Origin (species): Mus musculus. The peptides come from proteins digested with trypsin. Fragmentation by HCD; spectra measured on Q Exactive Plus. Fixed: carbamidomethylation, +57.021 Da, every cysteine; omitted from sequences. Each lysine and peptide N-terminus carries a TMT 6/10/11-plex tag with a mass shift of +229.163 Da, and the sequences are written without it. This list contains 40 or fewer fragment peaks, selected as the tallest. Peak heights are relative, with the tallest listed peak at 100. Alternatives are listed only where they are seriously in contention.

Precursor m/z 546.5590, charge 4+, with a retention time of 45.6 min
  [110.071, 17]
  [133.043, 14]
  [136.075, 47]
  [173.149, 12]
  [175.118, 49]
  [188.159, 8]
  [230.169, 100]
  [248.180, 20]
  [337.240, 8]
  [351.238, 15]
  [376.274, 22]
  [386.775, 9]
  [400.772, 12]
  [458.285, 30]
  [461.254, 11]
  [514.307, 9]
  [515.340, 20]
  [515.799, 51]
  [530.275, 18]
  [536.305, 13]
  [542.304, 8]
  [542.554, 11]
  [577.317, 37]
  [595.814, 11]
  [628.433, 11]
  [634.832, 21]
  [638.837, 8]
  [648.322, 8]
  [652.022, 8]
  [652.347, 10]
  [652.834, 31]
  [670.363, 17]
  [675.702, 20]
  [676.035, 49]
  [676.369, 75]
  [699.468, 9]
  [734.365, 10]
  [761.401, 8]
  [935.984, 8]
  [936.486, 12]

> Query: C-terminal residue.
Arginine, i.e. R.

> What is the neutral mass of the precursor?
The calculation (m/z − 1.00728) × 4 returns 2182.207 Da.

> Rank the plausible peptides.
NKVDDCNYAIKR
Posterior probability: 0.99

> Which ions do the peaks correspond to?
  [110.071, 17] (unassigned)
  [133.043, 14] (imm(C(cam)))
  [136.075, 47] (imm(Y))
  [173.149, 12] (unassigned)
  [175.118, 49] (y(1))
  [188.159, 8] (unassigned)
  [230.169, 100] (whole tag)
  [248.180, 20] (unassigned)
  [337.240, 8] (unassigned)
  [351.238, 15] (b(2)++)
  [376.274, 22] (unassigned)
  [386.775, 9] (unassigned)
  [400.772, 12] (b(3)++)
  [458.285, 30] (b(4)++)
  [461.254, 11] (unassigned)
  [514.307, 9] (unassigned)
  [515.340, 20] (unassigned)
  [515.799, 51] (b(5)++)
  [530.275, 18] (unassigned)
  [536.305, 13] (unassigned)
  [542.304, 8] (precursor-NH3++++)
  [542.554, 11] (precursor-NH3++++ 13C)
  [577.317, 37] (y(7)++)
  [595.814, 11] (b(6)++)
  [628.433, 11] (y(3)-NH3)
  [634.832, 21] (y(8)++)
  [638.837, 8] (unassigned)
  [648.322, 8] (unassigned)
  [652.022, 8] (unassigned)
  [652.347, 10] (unassigned)
  [652.834, 31] (b(7)++)
  [670.363, 17] (unassigned)
  [675.702, 20] (unassigned)
  [676.035, 49] (unassigned)
  [676.369, 75] (unassigned)
  [699.468, 9] (y(4)-NH3)
  [734.365, 10] (b(8)++)
  [761.401, 8] (unassigned)
  [935.984, 8] (unassigned)
  [936.486, 12] (unassigned)